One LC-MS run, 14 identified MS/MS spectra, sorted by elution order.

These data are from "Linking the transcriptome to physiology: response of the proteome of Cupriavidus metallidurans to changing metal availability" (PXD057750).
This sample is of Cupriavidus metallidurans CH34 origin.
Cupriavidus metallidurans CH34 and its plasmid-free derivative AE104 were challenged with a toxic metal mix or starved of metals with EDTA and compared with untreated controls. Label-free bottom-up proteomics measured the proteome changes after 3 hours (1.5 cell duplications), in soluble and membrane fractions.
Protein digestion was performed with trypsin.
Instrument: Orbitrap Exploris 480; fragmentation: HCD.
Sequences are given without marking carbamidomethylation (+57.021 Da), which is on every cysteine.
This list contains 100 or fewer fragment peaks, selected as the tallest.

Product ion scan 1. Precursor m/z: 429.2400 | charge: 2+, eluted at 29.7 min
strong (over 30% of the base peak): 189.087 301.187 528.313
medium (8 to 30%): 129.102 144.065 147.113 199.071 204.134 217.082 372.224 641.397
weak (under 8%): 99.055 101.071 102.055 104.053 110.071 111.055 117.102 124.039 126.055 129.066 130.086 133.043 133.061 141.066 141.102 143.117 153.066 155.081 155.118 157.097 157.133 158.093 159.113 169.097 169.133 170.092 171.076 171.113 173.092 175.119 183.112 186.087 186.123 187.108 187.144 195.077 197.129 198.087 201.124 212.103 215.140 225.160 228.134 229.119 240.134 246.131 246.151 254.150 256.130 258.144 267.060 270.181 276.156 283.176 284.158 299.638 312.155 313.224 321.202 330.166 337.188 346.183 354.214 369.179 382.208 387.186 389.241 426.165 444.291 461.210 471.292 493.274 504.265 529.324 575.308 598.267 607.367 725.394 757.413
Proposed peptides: {"DTLGVAPGK": "99%"}
Monoisotopic mass: 856.4654 Da; Source protein: Methyltransferase (Rmet_4140, Q1LFR9); Species: Cupriavidus metallidurans; Stretches of unproven order: D1-T2
Fragment assignments:
* 147.113 = y1
* 204.134 = y2
* 301.187 = y3
* 372.224 = y4
* 471.292 = y5
* 528.313 = y6
* 641.397 = y7
* 321.202 = y7^2+
* 217.082 = b2
* 330.166 = b3
* 387.186 = b4
* 129.102 = y1-18
* 130.086 = y1-17
* 186.123 = y2-18
* 187.108 = y2-17
* 283.176 = y3-18
* 284.158 = y3-17
* 354.214 = y4-18
* 199.071 = b2-18
* 312.155 = b3-18
* 369.179 = b4-18
* 189.087 = a2
* 141.102 = AP-28 internal
* 143.117 = LG-28 internal
* 155.081 = PG internal
* 157.097 = GV internal
* 169.097 = AP internal
* 171.113 = LG internal
* 187.144 = TL-28 internal
* 197.129 = TL-18 internal
* 215.140 = TL internal
* 228.134 = GVA internal
* 270.181 = LGV internal

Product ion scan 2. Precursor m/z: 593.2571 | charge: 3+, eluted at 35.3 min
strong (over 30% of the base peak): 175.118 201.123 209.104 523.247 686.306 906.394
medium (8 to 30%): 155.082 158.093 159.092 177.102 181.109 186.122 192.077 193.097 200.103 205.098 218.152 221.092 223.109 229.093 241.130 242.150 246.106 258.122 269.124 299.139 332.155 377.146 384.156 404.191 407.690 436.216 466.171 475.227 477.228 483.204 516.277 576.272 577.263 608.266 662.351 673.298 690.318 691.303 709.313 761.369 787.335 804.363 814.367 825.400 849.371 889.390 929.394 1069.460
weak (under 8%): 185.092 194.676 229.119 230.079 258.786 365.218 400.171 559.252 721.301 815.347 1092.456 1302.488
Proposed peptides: {"AHPGNMTYGYYSSSSR": "99%"}
Monoisotopic mass: 1776.7526 Da; Source protein: Extra-cytoplasmic solute receptor (bug, Q1LFG7); Species: Cupriavidus metallidurans; Stretches of unproven order: A1-H2, P3-N5
Fragment assignments:
* 175.118 = y1
* 436.216 = y4
* 523.247 = y5
* 686.306 = y6
* 849.371 = y7
* 906.394 = y8
* 1069.460 = y9
* 209.104 = b2
* 477.228 = b5
* 608.266 = b6
* 709.313 = b7
* 929.394 = b9
* 1092.456 = b10
* 158.093 = y1-17
* 332.155 = y3-17
* 691.303 = b7-18
* 181.109 = a2
* 889.390 = parent^2+
* 155.082 = PG internal
* 193.097 = YG-28 internal
* 221.092 = YG internal
* 269.124 = PGN internal
* 384.156 = YGY internal

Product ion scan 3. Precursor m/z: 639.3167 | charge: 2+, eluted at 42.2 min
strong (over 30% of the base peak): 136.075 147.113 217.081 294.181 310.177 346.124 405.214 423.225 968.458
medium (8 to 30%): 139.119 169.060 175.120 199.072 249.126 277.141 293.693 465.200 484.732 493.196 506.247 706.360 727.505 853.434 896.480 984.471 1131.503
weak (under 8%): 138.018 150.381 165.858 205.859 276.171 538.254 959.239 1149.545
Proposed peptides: {"HRPDSIFDYK": "99%"}
Monoisotopic mass: 1276.6200 Da; Source protein: Thymidylate synthase (thyA, Q1LK81); Species: Cupriavidus metallidurans; Stretches of unproven order: H1-R2, P3-D4, S5-I6
Fragment assignments:
* 147.113 = y1
* 310.177 = y2
* 984.471 = y8
* 506.247 = b4
* 706.360 = b6
* 853.434 = b7
* 968.458 = b8
* 484.732 = b8^2+
* 1131.503 = b9
* 277.141 = b2-17
* 136.075 = imm. Y

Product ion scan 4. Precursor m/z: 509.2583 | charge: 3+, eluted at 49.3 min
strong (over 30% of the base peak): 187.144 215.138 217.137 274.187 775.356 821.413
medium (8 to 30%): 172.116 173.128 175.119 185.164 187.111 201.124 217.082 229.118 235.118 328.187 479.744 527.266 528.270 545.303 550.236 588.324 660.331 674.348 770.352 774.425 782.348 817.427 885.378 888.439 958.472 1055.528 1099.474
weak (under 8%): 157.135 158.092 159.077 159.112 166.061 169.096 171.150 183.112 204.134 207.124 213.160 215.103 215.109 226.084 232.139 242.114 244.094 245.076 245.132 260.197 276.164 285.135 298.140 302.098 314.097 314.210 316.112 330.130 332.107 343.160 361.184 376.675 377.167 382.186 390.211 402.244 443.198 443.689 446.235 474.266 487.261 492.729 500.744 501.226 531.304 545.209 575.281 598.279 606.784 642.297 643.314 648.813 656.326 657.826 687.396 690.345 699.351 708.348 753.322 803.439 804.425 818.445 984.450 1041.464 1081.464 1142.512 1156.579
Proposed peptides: {"TLVIDVDQDHNTR": "99%"}
Monoisotopic mass: 1524.7532 Da; Source protein: GTP cyclohydrolase I (folE, Q1LG68); Species: Cupriavidus metallidurans; Stretches of unproven order: T1-L2
Fragment assignments:
* 175.119 = y1
* 276.164 = y2
* 390.211 = y3
* 527.266 = y4
* 642.297 = y5
* 770.352 = y6
* 885.378 = y7
* 443.198 = y7^2+
* 984.450 = y8
* 492.729 = y8^2+
* 1099.474 = y9
* 550.236 = y9^2+
* 606.784 = y10^2+
* 656.326 = y11^2+
* 215.138 = b2
* 314.210 = b3
* 158.092 = y1-17
* 753.322 = y6-17
* 376.675 = y6-18^2+
* 377.167 = y6-17^2+
* 1081.464 = y9-18
* 598.279 = y10-17^2+
* 187.144 = a2
* 328.187 = VID internal
* 330.130 = DVD internal
* 343.160 = VDQ internal
Another precursor seems to contribute: MLDDALEGR/2 at m/z 510.24, with y2 232.139, b2 245.132, y3 361.184, y4 474.266, y5 545.303, y6 660.331, y7 775.356, y8 888.439

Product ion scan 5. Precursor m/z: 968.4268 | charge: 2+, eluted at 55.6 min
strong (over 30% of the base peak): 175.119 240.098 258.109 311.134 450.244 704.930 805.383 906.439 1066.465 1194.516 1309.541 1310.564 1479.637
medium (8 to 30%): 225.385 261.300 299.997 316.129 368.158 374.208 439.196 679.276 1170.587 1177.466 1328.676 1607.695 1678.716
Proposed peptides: {"EQAGAGLDQCTPEEFQR": "99%"}
Monoisotopic mass: 1934.8429 Da; Source protein: 2-oxo-4-hydroxy-4-carboxy-5-ureidoimidazoline decarboxylase (Rmet_0881, Q1LQ09); Species: Cupriavidus metallidurans; Stretches of unproven order: E1-Q2, G4-A5, G6-L7, P12-E14, F15-Q16
Fragment assignments:
* 175.119 = y1
* 450.244 = y3
* 805.383 = y6
* 906.439 = y7
* 1066.465 = y8
* 1194.516 = y9
* 1309.541 = y10
* 1479.637 = y12
* 1607.695 = y14
* 1678.716 = y15
* 258.109 = b2
* 240.098 = b2-18
* 311.134 = b3-18
* 368.158 = b4-18
* 439.196 = b5-18

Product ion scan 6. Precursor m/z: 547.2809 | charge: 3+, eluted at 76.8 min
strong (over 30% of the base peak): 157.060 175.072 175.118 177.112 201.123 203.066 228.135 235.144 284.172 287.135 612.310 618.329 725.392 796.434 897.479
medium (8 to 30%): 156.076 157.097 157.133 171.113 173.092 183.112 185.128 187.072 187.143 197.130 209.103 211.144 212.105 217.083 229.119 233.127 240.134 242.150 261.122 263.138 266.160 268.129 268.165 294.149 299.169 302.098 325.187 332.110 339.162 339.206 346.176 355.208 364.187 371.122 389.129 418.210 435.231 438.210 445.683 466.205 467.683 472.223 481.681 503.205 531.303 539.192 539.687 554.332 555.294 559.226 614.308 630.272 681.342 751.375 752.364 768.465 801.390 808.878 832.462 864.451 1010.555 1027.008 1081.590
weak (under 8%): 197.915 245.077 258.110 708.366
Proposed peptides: {"SDEGVAALTALGAEAHK": "99%"}
Monoisotopic mass: 1638.8213 Da; Source protein: Short-chain dehydrogenase/reductase SDR (Rmet_0107, Q1LS83); Species: Cupriavidus metallidurans; Stretches of unproven order: S1-D2, V5-A6, A13-E14, H16-K17
Fragment assignments:
* 284.172 = y2
* 355.208 = y3
* 555.294 = y5
* 612.310 = y6
* 725.392 = y7
* 796.434 = y8
* 897.479 = y9
* 1010.555 = y10
* 1081.590 = y11
* 203.066 = b2
* 332.110 = b3
* 389.129 = b4
* 559.226 = b6
* 630.272 = b7
* 266.160 = y2-18
* 708.366 = y7-17
* 371.122 = b4-18
* 175.072 = a2
* 228.135 = GVA internal
* 242.150 = VAA internal
* 258.110 = GAE internal
* 299.169 = GVAA internal
* 302.098 = DEG internal

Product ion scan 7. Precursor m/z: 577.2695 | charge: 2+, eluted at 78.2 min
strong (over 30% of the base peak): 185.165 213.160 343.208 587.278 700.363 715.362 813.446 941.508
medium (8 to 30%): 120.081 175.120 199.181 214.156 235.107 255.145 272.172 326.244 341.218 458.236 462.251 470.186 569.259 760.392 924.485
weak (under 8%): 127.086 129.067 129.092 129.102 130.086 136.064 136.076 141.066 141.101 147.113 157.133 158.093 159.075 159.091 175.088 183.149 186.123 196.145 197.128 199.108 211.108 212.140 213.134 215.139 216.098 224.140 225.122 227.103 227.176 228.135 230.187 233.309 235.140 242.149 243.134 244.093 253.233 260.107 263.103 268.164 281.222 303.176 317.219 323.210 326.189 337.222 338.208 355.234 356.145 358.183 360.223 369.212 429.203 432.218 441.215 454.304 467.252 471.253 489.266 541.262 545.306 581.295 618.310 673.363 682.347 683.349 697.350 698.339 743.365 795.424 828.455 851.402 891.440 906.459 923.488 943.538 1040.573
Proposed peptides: {"DFMSQLEQR": "90%"}
Monoisotopic mass: 1152.5234 Da; Source protein: 3-octaprenyl-4-hydroxybenzoate carboxy-lyase (ubiD, Q1LJV5); Species: Cupriavidus metallidurans; Stretches of unproven order: D1-F2
Fragment assignments:
* 175.120 = y1
* 303.176 = y2
* 432.218 = y3
* 545.306 = y4
* 673.363 = y5
* 760.392 = y6
* 891.440 = y7
* 263.103 = b2
* 158.093 = y1-17
* 743.365 = y6-17
* 235.107 = a2
* 120.081 = imm. F
Another precursor seems to contribute: LVQLLEDAPR/2 at m/z 577.33, with b2 213.160, y2 272.172, b3 341.218, y3 343.208, b4 454.304, y4 458.236, y5 587.278, y6 700.363, y7 813.446, y8 941.508, y9 1040.573

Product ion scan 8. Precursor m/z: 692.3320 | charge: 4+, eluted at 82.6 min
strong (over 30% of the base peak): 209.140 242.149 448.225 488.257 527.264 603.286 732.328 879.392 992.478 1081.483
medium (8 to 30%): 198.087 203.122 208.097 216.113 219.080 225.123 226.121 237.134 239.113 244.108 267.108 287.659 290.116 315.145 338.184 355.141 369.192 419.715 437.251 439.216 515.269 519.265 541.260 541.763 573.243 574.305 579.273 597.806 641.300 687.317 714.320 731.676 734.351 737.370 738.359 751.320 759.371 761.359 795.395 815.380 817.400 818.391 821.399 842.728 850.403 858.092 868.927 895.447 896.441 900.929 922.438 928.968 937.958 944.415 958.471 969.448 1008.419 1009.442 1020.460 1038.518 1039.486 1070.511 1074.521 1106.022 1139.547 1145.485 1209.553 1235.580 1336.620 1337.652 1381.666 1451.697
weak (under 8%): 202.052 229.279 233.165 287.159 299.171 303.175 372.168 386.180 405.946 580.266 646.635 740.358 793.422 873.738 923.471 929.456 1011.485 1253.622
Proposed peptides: {"IQGWAATTHTALEIQHEQGDWM[Oxidation]AR": "99%"}
Monoisotopic mass: 2765.2980 Da; Source protein: Peptidase M20 dimerisation domain-containing protein (Rmet_4890, Q1LDM4); Species: Cupriavidus metallidurans; Stretches of unproven order: I1-Q2, A11-Q15, G19-D20, W21-R24
Fragment assignments:
* 579.273 = y4
* 751.320 = y6
* 879.392 = y7
* 1008.419 = y8
* 1145.485 = y9
* 573.243 = y9^2+
* 850.403 = y14^2+
* 900.929 = y15^2+
* 969.448 = y16^2+
* 646.635 = y16^3+
* 1070.511 = y18^2+
* 1106.022 = y19^2+
* 761.359 = y20^3+
* 242.149 = b2
* 299.171 = b3
* 687.317 = y6-64
* 815.380 = y7-64
* 1081.483 = y9-64
* 868.927 = y15-64^2+
* 225.123 = b2-17
* 315.145 = GWA internal
* 372.168 = QGW internal
* 386.180 = GWAA internal

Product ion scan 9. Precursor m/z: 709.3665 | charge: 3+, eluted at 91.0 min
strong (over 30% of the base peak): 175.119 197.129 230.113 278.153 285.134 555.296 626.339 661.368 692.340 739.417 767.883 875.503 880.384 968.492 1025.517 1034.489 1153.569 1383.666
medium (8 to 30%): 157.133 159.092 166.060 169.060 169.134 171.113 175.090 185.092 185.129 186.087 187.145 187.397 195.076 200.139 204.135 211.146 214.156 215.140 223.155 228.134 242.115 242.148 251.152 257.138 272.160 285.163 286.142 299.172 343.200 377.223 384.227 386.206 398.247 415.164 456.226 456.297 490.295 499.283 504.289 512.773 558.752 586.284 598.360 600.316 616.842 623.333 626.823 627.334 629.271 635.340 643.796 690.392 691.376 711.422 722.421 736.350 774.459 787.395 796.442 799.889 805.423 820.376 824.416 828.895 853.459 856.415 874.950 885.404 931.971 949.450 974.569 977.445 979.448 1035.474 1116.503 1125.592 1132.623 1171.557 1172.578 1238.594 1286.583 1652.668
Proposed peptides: {"LTSALASVPGIHVMATCQNR": "90%"}
Monoisotopic mass: 2125.0772 Da; Source protein: Two component transcriptional regulator, LuxR family (Rmet_4986, Q1LDC8); Species: Cupriavidus metallidurans; Stretches of unproven order: L1-T2, S3-V8, G10-I11, M14-N19
Fragment assignments:
* 175.119 = y1
* 880.384 = y7
* 979.448 = y8
* 1116.503 = y9
* 558.752 = y9^2+
* 643.796 = y11^2+
* 1383.666 = y12
* 692.340 = y12^2+
* 215.140 = b2
* 197.129 = b2-18
* 626.339 = b7-18
* 187.145 = a2
Another precursor seems to contribute: RGNQVALGGDGQVTLGNIVMK/3 at m/z 709.72, with y2 278.153, y3 377.223, y6 661.368, y7 774.459, b8 796.442, y8 875.503, b10 968.492, y9 974.569, b11 1025.517, b12 1153.569

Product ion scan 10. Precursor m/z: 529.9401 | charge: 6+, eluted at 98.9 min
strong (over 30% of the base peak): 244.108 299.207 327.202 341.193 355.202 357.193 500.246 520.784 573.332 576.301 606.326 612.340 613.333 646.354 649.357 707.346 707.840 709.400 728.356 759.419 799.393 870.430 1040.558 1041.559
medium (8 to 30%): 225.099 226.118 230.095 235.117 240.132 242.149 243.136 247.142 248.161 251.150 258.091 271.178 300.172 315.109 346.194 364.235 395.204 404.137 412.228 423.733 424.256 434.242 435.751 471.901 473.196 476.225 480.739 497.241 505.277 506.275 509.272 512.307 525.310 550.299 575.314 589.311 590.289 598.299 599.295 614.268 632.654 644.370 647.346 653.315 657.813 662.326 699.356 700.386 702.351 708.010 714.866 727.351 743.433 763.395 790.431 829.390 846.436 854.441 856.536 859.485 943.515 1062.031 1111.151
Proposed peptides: {"VGGLPCGWLIHSIDGSPMKEPPHPSLAHGK": "99%"}
Monoisotopic mass: 3173.5903 Da; Source protein: Carbon-monoxide dehydrogenase, large subunt (coxL, Q1LRH6); Species: Cupriavidus metallidurans; Stretches of unproven order: V1-L4, C6-I10, S12-S16, K19-E20, H28-K30
Fragment assignments:
* 341.193 = y3
* 412.228 = y4
* 525.310 = y5
* 612.340 = y6
* 709.400 = y7
* 355.202 = y7^2+
* 423.733 = y8^2+
* 943.515 = y9
* 1040.558 = y10
* 520.784 = y10^2+
* 649.357 = y12^2+
* 714.866 = y13^2+
* 763.395 = y14^2+
* 509.272 = y14^3+
* 662.326 = y19^3+
* 708.010 = y20^3+
* 327.202 = b4
* 424.256 = b5
* 395.204 = y4-17
* 346.194 = y7-18^2+
* 576.301 = y11-18^2+
* 299.207 = a4
* 315.109 = PCG internal
* 357.193 = GWL internal
* 364.235 = LIH internal
* 404.137 = CGW internal
* 506.275 = PSLAH internal
* 1041.559 = y10 M+1

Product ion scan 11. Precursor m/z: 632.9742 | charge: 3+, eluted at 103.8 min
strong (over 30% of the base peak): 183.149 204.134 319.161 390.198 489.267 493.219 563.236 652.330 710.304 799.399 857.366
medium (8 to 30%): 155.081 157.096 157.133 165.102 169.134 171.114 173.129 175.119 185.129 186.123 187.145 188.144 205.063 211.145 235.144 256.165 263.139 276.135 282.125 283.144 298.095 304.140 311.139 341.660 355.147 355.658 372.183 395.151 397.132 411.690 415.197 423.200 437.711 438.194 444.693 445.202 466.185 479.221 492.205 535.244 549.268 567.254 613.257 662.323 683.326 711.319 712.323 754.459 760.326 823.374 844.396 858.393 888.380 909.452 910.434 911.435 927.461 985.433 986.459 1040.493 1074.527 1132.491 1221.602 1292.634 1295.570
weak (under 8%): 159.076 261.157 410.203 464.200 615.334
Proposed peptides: {"LPPCHAFFQFYVADGK": "99%"}
Monoisotopic mass: 1895.9029 Da; Source protein: Thymidylate synthase (thyA, Q1LK81); Species: Cupriavidus metallidurans; Stretches of unproven order: L1-P2, P3-H5, G15-K16
Fragment assignments:
* 204.134 = y2
* 319.161 = y3
* 390.198 = y4
* 489.267 = y5
* 652.330 = y6
* 799.399 = y7
* 927.461 = y8
* 1074.527 = y9
* 1221.602 = y10
* 1292.634 = y11
* 211.145 = b2
* 186.123 = y2-18
* 909.452 = y8-18
* 910.434 = y8-17
* 183.149 = a2
* 395.151 = PCH internal
* 423.200 = FFQ internal
* 466.185 = PCHA internal
* 492.205 = PPCH internal
* 563.236 = PPCHA internal
* 613.257 = PCHAF internal
* 710.304 = PPCHAF internal
* 760.326 = PCHAFF internal
* 911.435 = y8-17 M+1

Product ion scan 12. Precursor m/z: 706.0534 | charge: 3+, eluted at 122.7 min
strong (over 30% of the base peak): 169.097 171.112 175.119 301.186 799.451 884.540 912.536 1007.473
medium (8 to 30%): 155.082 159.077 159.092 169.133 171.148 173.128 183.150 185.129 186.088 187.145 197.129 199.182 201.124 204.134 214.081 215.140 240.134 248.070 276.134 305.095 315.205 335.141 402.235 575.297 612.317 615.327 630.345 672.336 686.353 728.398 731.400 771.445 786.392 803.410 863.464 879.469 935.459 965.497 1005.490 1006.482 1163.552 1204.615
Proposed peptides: {"VDRPFIAIPAASFTLDTPGK": "99%"}
Monoisotopic mass: 2115.1364 Da; Source protein: Peptidase M16-like protein, possible Zn-dependent (Rmet_5911, Q1LAQ6); Species: Cupriavidus metallidurans; Stretches of unproven order: V1-F5, P9-A11, S12-F13, L15-D16, G19-K20
Fragment assignments:
* 204.134 = y2
* 301.186 = y3
* 402.235 = y4
* 630.345 = y6
* 731.400 = y7
* 965.497 = y9
* 1204.615 = y12
* 615.327 = b5
* 728.398 = b6
* 799.451 = b7
* 912.536 = b8
* 686.353 = y14-17^2+
* 884.540 = a8
* 240.134 = PAA internal

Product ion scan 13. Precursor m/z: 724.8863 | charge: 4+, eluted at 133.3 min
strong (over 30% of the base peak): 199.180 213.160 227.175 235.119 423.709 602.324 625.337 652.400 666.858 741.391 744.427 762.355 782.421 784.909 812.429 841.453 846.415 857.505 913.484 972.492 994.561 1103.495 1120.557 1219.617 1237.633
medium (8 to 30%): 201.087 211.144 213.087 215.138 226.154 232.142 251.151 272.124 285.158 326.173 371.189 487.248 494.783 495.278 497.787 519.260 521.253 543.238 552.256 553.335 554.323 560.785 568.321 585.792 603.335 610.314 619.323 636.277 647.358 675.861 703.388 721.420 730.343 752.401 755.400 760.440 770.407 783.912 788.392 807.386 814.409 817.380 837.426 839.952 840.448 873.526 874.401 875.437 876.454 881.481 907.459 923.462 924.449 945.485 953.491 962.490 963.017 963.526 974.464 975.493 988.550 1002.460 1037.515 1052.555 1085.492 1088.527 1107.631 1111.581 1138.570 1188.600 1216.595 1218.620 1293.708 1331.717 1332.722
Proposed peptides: {"KPEVVVCYLATAPHIFVPICEQLGR": "99%"}
Monoisotopic mass: 2895.5139 Da; Source protein: Glucose-6-phosphate 1-dehydrogenase (zwf, Q1LB16); Species: Cupriavidus metallidurans; Stretches of unproven order: K1-P2, E3-V5, L9-I15, E21-L23, G24-R25
Fragment assignments:
* 232.142 = y2
* 602.324 = y5
* 762.355 = y6
* 875.437 = y7
* 972.492 = y8
* 1218.620 = y10
* 226.154 = b2
* 553.335 = b5
* 652.400 = b6
* 812.429 = b7
* 975.493 = b8
* 839.952 = b15^2+
* 913.484 = b16^2+
* 963.017 = b17^2+
* 840.448 = b15^2+ M+1
* 963.526 = b17^2+ M+1
* 1219.617 = y10 M+1
Another precursor seems to contribute: VRTDEESGQTIISGMGELHLEILVDR/4 at m/z 725.12, with y6 744.427, y7 857.505, y8 994.561, b10 1103.495, y11 1293.708

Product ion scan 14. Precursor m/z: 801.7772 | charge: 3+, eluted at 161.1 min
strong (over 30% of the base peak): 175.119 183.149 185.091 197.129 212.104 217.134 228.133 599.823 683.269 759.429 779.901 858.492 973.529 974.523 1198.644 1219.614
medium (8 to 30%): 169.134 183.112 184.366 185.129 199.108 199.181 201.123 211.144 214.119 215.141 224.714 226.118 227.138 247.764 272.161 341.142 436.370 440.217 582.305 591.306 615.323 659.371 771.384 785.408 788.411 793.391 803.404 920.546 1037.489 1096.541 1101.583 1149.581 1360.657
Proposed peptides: {"ASLFSTLTTLGIPQDVTLQELR": "90%"}
Monoisotopic mass: 2402.3057 Da; Source protein: Transcriptional regulator (Rmet_4760, Q1LE04); Species: Cupriavidus metallidurans; Stretches of unproven order: A1-L3, F4-I12, T17-L21
Fragment assignments:
* 175.119 = y1
* 759.429 = y6
* 858.492 = y7
* 973.529 = y8
* 1101.583 = y9
* 1198.644 = y10
* 599.823 = y10^2+
* 272.161 = b3
* 591.306 = y10-17^2+
* 341.142 = PQD internal